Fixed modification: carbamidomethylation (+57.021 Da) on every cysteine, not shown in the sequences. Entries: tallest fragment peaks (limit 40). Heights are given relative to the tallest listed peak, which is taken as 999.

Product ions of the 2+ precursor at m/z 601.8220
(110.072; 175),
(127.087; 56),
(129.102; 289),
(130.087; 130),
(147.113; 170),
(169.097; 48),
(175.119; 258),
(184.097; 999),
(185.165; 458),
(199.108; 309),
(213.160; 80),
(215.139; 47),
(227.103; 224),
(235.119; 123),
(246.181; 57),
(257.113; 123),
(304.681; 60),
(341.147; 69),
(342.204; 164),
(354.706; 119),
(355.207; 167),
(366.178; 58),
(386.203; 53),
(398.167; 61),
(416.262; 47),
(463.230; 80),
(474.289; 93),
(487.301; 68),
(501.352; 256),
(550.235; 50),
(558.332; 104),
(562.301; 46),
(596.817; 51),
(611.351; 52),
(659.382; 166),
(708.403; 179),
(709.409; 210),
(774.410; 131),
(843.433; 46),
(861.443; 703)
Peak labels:
- 175.119: y1
- 416.262: y4
- 487.301: y5
- 558.332: y6
- 659.382: y7
- 774.410: y8
- 861.443: y9
- 342.204: b2
- 843.433: y9-H2O
Match: LK[+100.0160]SDTAAAAVR - very strong
Chemical formula: C50H87N15O19; Calculated monoisotopic mass: 1201.6303 Da; Bond coverage: 7 of 10; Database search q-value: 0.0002; Species: Mus musculus; Neutral mass: 1201.629 Da; Order not shown by the fragments: L1-K2, A8-V10

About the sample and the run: The biological material was derived from Mus musculus. Brain tissue lysed in urea buffer with nicotinamide and trichostatin A, trypsin-digested, succinyllysine peptides enriched with antibody beads, C18 ZipTip desalting; EASY-nLC 1200 reverse-phase gradient, Q Exactive HF(-X) data-dependent HCD, label-free quantification. Recorded for this sample: strain: C57BL/6; material: brain tissue; treatment: sham (saline injection); time: 3 days after surgery; extract: succinyllysine-enriched peptides. Proteolysis was carried out with trypsin. For these measurements the instrument was Q Exactive HF and fragmentation was done by HCD.